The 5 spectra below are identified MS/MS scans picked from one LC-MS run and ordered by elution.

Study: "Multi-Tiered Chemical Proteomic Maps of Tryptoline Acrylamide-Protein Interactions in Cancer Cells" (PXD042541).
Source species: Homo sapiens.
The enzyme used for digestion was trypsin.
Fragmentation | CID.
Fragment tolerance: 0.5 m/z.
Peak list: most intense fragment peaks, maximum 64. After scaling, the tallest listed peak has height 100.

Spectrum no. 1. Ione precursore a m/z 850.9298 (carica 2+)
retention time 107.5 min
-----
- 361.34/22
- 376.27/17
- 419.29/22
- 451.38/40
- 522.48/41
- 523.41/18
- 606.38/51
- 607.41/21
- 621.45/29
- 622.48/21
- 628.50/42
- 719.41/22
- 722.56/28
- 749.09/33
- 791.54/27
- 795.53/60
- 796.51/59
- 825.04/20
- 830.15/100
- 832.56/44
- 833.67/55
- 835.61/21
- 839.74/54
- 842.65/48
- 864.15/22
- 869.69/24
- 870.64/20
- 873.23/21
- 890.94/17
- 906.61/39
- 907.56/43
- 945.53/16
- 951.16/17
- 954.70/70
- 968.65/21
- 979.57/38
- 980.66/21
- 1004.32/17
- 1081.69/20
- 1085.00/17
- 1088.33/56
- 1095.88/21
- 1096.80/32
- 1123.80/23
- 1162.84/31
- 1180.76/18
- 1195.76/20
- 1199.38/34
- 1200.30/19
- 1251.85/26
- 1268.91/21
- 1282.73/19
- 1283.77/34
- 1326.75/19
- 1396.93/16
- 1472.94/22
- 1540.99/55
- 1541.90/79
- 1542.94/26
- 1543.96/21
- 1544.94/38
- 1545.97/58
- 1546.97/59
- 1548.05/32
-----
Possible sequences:
1) (tmtpro)-AMNLGDFNDIMR, probability 0.90
Explained peaks:
-----
- 361.34/22 (unknown)
- 376.27/17 (b1)
- 419.29/22 (y3)
- 451.38/40 (unknown)
- 522.48/41 (unknown)
- 523.41/18 (unknown)
- 606.38/51 (unknown)
- 607.41/21 (unknown)
- 621.45/29 (b3)
- 622.48/21 (unknown)
- 628.50/42 (unknown)
- 719.41/22 (unknown)
- 722.56/28 (unknown)
- 749.09/33 (unknown)
- 791.54/27 (b5)
- 795.53/60 (y6)
- 796.51/59 (unknown)
- 825.04/20 (unknown)
- 830.15/100 (unknown)
- 832.56/44 (unknown)
- 833.67/55 (unknown)
- 835.61/21 (unknown)
- 839.74/54 (unknown)
- 842.65/48 (unknown)
- 864.15/22 (unknown)
- 869.69/24 (unknown)
- 870.64/20 (unknown)
- 873.23/21 (unknown)
- 890.94/17 (unknown)
- 906.61/39 (b6)
- 907.56/43 (unknown)
- 945.53/16 (unknown)
- 951.16/17 (unknown)
- 954.70/70 (unknown)
- 968.65/21 (unknown)
- 979.57/38 (unknown)
- 980.66/21 (unknown)
- 1004.32/17 (unknown)
- 1081.69/20 (unknown)
- 1085.00/17 (unknown)
- 1088.33/56 (unknown)
- 1095.88/21 (unknown)
- 1096.80/32 (unknown)
- 1123.80/23 (unknown)
- 1162.84/31 (unknown)
- 1180.76/18 (unknown)
- 1195.76/20 (unknown)
- 1199.38/34 (unknown)
- 1200.30/19 (unknown)
- 1251.85/26 (unknown)
- 1268.91/21 (unknown)
- 1282.73/19 (b9)
- 1283.77/34 (unknown)
- 1326.75/19 (unknown)
- 1396.93/16 (unknown)
- 1472.94/22 (unknown)
- 1540.99/55 (unknown)
- 1541.90/79 (unknown)
- 1542.94/26 (unknown)
- 1543.96/21 (unknown)
- 1544.94/38 (unknown)
- 1545.97/58 (unknown)
- 1546.97/59 (unknown)
- 1548.05/32 (unknown)
-----

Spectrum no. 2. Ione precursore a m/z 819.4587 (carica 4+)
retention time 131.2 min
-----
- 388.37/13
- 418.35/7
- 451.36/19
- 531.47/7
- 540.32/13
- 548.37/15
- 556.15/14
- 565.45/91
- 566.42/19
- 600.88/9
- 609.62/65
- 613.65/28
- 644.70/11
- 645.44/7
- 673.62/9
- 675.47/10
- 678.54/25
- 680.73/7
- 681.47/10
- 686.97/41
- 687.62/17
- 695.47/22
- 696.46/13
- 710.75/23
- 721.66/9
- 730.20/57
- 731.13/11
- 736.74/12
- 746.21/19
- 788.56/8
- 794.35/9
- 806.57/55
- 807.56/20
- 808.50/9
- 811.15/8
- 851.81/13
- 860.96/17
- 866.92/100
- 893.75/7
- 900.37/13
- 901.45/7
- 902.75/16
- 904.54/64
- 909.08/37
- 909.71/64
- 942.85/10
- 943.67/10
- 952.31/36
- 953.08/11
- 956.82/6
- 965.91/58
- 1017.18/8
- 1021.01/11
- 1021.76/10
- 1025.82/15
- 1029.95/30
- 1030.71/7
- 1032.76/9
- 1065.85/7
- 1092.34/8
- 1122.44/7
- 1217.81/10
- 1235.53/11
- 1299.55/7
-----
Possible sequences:
1) (tmtpro)-LLGSMPENAQIDDDVFDK(tmtpro)INK(tmtpro), probability 0.99
Explained peaks:
-----
- 388.37/13 (unknown)
- 418.35/7 (b1)
- 451.36/19 (y1)
- 531.47/7 (b2)
- 540.32/13 (unknown)
- 548.37/15 (y2-NH3)
- 556.15/14 (y4²⁺)
- 565.45/91 (y2)
- 566.42/19 (y2 iso1)
- 600.88/9 (unknown)
- 609.62/65 (b9²⁺)
- 613.65/28 (y5²⁺)
- 644.70/11 (unknown)
- 645.44/7 (unknown)
- 673.62/9 (b10²⁺)
- 675.47/10 (b4)
- 678.54/25 (y3)
- 680.73/7 (unknown)
- 681.47/10 (unknown)
- 686.97/41 (y12³⁺ or y6²⁺)
- 687.62/17 (unknown)
- 695.47/22 (unknown)
- 696.46/13 (unknown)
- 710.75/23 (y13³⁺)
- 721.66/9 (unknown)
- 730.20/57 (b11²⁺)
- 731.13/11 (unknown)
- 736.74/12 (y7²⁺)
- 746.21/19 (unknown)
- 788.56/8 (b5-H2O)
- 794.35/9 (unknown)
- 806.57/55 (b5)
- 807.56/20 (b5 iso1)
- 808.50/9 (unknown)
- 811.15/8 (unknown)
- 851.81/13 (y9²⁺)
- 860.96/17 (unknown)
- 866.92/100 (unknown)
- 893.75/7 (b14-H2O²⁺)
- 900.37/13 (unknown)
- 901.45/7 (unknown)
- 902.75/16 (b14²⁺)
- 904.54/64 (unknown)
- 909.08/37 (y10²⁺)
- 909.71/64 (unknown)
- 942.85/10 (unknown)
- 943.67/10 (unknown)
- 952.31/36 (b15²⁺)
- 953.08/11 (unknown)
- 956.82/6 (y11-H2O²⁺)
- 965.91/58 (y11²⁺)
- 1017.18/8 (unknown)
- 1021.01/11 (unknown)
- 1021.76/10 (unknown)
- 1025.82/15 (b16²⁺)
- 1029.95/30 (y12²⁺)
- 1030.71/7 (unknown)
- 1032.76/9 (b7)
- 1065.85/7 (unknown)
- 1092.34/8 (unknown)
- 1122.44/7 (y14²⁺)
- 1217.81/10 (b9)
- 1235.53/11 (y16²⁺)
- 1299.55/7 (b18²⁺)
-----

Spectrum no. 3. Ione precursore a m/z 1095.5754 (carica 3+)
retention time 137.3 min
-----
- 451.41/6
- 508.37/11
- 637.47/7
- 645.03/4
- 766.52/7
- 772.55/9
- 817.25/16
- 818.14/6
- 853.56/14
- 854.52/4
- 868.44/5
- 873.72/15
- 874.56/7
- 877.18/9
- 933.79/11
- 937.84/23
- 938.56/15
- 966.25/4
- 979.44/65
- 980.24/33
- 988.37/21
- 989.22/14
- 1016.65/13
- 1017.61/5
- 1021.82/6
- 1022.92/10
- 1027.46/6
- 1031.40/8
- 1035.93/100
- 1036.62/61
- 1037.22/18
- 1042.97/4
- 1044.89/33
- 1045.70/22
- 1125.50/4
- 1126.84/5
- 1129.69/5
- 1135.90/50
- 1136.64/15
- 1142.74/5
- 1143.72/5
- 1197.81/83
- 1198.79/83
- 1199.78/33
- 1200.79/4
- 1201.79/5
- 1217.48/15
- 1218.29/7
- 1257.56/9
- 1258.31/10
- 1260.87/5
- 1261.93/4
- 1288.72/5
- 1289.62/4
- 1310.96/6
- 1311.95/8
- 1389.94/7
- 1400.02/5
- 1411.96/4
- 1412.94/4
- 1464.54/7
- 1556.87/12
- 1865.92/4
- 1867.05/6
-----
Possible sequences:
1) (tmtpro)-HLMELDVSC(cam)NEIQTIPSQIGNLEALR, probability 0.90
Explained peaks:
-----
- 451.41/6 (unknown)
- 508.37/11 (unknown)
- 637.47/7 (unknown)
- 645.03/4 (unknown)
- 766.52/7 (unknown)
- 772.55/9 (y7)
- 817.25/16 (b11²⁺)
- 818.14/6 (unknown)
- 853.56/14 (unknown)
- 854.52/4 (unknown)
- 868.44/5 (y8-NH3)
- 873.72/15 (b12²⁺)
- 874.56/7 (unknown)
- 877.18/9 (unknown)
- 933.79/11 (unknown)
- 937.84/23 (b13²⁺)
- 938.56/15 (unknown)
- 966.25/4 (unknown)
- 979.44/65 (b14-H2O²⁺ or b14-NH3²⁺)
- 980.24/33 (unknown)
- 988.37/21 (b14²⁺)
- 989.22/14 (unknown)
- 1016.65/13 (unknown)
- 1017.61/5 (unknown)
- 1021.82/6 (unknown)
- 1022.92/10 (unknown)
- 1027.46/6 (unknown)
- 1031.40/8 (unknown)
- 1035.93/100 (b15-H2O²⁺ or b15-NH3²⁺)
- 1036.62/61 (unknown)
- 1037.22/18 (unknown)
- 1042.97/4 (unknown)
- 1044.89/33 (b15²⁺)
- 1045.70/22 (unknown)
- 1125.50/4 (unknown)
- 1126.84/5 (unknown)
- 1129.69/5 (unknown)
- 1135.90/50 (unknown)
- 1136.64/15 (b17²⁺)
- 1142.74/5 (b7)
- 1143.72/5 (unknown)
- 1197.81/83 (y11)
- 1198.79/83 (unknown)
- 1199.78/33 (unknown)
- 1200.79/4 (unknown)
- 1201.79/5 (unknown)
- 1217.48/15 (unknown)
- 1218.29/7 (unknown)
- 1257.56/9 (b19²⁺)
- 1258.31/10 (unknown)
- 1260.87/5 (unknown)
- 1261.93/4 (unknown)
- 1288.72/5 (unknown)
- 1289.62/4 (unknown)
- 1310.96/6 (unknown)
- 1311.95/8 (unknown)
- 1389.94/7 (unknown)
- 1400.02/5 (unknown)
- 1411.96/4 (y13)
- 1412.94/4 (unknown)
- 1464.54/7 (unknown)
- 1556.87/12 (unknown)
- 1865.92/4 (unknown)
- 1867.05/6 (unknown)
-----

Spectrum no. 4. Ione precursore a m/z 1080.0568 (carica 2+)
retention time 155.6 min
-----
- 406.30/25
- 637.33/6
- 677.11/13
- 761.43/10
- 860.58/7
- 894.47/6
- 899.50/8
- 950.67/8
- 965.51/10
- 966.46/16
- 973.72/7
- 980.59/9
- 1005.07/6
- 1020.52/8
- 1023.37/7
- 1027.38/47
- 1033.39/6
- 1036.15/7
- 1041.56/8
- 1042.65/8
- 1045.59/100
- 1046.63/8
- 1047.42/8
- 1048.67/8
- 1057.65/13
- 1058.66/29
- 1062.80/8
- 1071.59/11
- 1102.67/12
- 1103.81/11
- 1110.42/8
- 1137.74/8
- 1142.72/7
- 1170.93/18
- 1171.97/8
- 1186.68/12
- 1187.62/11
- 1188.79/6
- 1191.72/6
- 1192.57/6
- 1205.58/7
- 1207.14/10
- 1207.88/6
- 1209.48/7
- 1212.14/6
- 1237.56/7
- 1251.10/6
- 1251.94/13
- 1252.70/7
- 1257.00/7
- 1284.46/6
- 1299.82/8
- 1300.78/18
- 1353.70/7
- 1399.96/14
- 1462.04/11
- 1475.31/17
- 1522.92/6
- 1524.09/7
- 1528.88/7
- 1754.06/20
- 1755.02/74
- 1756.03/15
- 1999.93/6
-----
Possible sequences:
1) (tmtpro)-TPEEVIEYSAVFWER, probability 0.90
Explained peaks:
-----
- 406.30/25 (b1)
- 637.33/6 (y4)
- 677.11/13 (unknown)
- 761.43/10 (b4)
- 860.58/7 (b5)
- 894.47/6 (y7)
- 899.50/8 (unknown)
- 950.67/8 (unknown)
- 965.51/10 (unknown)
- 966.46/16 (unknown)
- 973.72/7 (b6)
- 980.59/9 (unknown)
- 1005.07/6 (unknown)
- 1020.52/8 (unknown)
- 1023.37/7 (unknown)
- 1027.38/47 (unknown)
- 1033.39/6 (unknown)
- 1036.15/7 (unknown)
- 1041.56/8 (unknown)
- 1042.65/8 (unknown)
- 1045.59/100 (unknown)
- 1046.63/8 (unknown)
- 1047.42/8 (unknown)
- 1048.67/8 (unknown)
- 1057.65/13 (y8)
- 1058.66/29 (unknown)
- 1062.80/8 (unknown)
- 1071.59/11 (unknown)
- 1102.67/12 (b7)
- 1103.81/11 (unknown)
- 1110.42/8 (unknown)
- 1137.74/8 (unknown)
- 1142.72/7 (unknown)
- 1170.93/18 (unknown)
- 1171.97/8 (unknown)
- 1186.68/12 (y9)
- 1187.62/11 (y9 iso1)
- 1188.79/6 (unknown)
- 1191.72/6 (unknown)
- 1192.57/6 (unknown)
- 1205.58/7 (unknown)
- 1207.14/10 (unknown)
- 1207.88/6 (unknown)
- 1209.48/7 (unknown)
- 1212.14/6 (unknown)
- 1237.56/7 (unknown)
- 1251.10/6 (unknown)
- 1251.94/13 (unknown)
- 1252.70/7 (unknown)
- 1257.00/7 (unknown)
- 1284.46/6 (unknown)
- 1299.82/8 (y10)
- 1300.78/18 (unknown)
- 1353.70/7 (unknown)
- 1399.96/14 (unknown)
- 1462.04/11 (unknown)
- 1475.31/17 (unknown)
- 1522.92/6 (b11)
- 1524.09/7 (b11 iso1)
- 1528.88/7 (unknown)
- 1754.06/20 (y14)
- 1755.02/74 (unknown)
- 1756.03/15 (unknown)
- 1999.93/6 (unknown)
-----

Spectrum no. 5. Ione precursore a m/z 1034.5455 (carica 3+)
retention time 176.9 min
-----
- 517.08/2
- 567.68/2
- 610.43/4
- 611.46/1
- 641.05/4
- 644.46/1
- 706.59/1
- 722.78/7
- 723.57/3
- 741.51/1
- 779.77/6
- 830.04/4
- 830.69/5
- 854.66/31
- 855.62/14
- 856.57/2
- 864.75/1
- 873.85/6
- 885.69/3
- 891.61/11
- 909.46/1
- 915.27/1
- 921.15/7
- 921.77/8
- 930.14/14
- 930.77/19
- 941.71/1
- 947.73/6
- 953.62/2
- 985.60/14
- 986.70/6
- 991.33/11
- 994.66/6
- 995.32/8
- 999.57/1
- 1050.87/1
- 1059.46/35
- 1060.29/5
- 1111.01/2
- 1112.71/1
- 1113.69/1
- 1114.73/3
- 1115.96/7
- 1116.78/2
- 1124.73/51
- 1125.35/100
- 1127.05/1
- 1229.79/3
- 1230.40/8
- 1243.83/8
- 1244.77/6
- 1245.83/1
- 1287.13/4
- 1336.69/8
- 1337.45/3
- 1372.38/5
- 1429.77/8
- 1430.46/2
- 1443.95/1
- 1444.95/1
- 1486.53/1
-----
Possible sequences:
1) (tmtpro)-TLRDIETFYNTSIEEMPLNVADLI, probability 0.99
Explained peaks:
-----
- 517.08/2 (unknown)
- 567.68/2 (unknown)
- 610.43/4 (unknown)
- 611.46/1 (unknown)
- 641.05/4 (b8²⁺)
- 644.46/1 (unknown)
- 706.59/1 (unknown)
- 722.78/7 (unknown)
- 723.57/3 (unknown)
- 741.51/1 (unknown)
- 779.77/6 (b10²⁺)
- 830.04/4 (unknown)
- 830.69/5 (unknown)
- 854.66/31 (y8)
- 855.62/14 (y8 iso1)
- 856.57/2 (unknown)
- 864.75/1 (unknown)
- 873.85/6 (b12²⁺)
- 885.69/3 (b5-H2O)
- 891.61/11 (unknown)
- 909.46/1 (unknown)
- 915.27/1 (unknown)
- 921.15/7 (b13-H2O²⁺)
- 921.77/8 (unknown)
- 930.14/14 (b13²⁺)
- 930.77/19 (unknown)
- 941.71/1 (unknown)
- 947.73/6 (unknown)
- 953.62/2 (unknown)
- 985.60/14 (y9)
- 986.70/6 (y9 iso1)
- 991.33/11 (unknown)
- 994.66/6 (b14²⁺)
- 995.32/8 (unknown)
- 999.57/1 (unknown)
- 1050.87/1 (unknown)
- 1059.46/35 (b15²⁺)
- 1060.29/5 (unknown)
- 1111.01/2 (unknown)
- 1112.71/1 (unknown)
- 1113.69/1 (unknown)
- 1114.73/3 (y10)
- 1115.96/7 (unknown)
- 1116.78/2 (unknown)
- 1124.73/51 (b16²⁺)
- 1125.35/100 (unknown)
- 1127.05/1 (unknown)
- 1229.79/3 (b18²⁺)
- 1230.40/8 (unknown)
- 1243.83/8 (y11)
- 1244.77/6 (y11 iso1)
- 1245.83/1 (unknown)
- 1287.13/4 (unknown)
- 1336.69/8 (unknown)
- 1337.45/3 (unknown)
- 1372.38/5 (unknown)
- 1429.77/8 (unknown)
- 1430.46/2 (unknown)
- 1443.95/1 (unknown)
- 1444.95/1 (unknown)
- 1486.53/1 (unknown)
-----